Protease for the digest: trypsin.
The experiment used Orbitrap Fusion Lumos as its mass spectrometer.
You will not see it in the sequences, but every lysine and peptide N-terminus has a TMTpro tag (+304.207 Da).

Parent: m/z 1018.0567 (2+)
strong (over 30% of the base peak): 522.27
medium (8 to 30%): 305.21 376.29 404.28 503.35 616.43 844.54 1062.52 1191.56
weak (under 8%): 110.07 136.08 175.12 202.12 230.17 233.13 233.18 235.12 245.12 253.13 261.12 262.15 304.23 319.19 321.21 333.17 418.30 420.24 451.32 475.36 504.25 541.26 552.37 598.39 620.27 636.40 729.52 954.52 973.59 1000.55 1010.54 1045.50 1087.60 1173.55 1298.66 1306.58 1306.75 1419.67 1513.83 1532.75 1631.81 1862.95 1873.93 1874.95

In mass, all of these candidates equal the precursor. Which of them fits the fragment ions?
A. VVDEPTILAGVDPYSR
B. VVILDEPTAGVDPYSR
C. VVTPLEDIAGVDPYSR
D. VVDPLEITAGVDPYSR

Choice B, VVILDEPTAGVDPYSR.

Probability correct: 99%
Labelled peaks:
y1 175.12
y2 262.15
y4 522.27
y10 1062.52
y11 1191.56
y12 1306.58
y13 1419.67
y14 1532.75
y15 1631.81
b1 404.28
b2 503.35
b3 616.43
b4 729.52
b5 844.54
b6 973.59
b12 1513.83
y2-NH3 245.12
y4-H2O 504.25
y5-NH3 620.27
y10-NH3 1045.50
y11-H2O 1173.55
a1 376.29
a2 475.36
PY-CO internal 233.13
PY internal 261.12
PTAGVD internal 541.26
imm Y 136.08
tag ion 305.21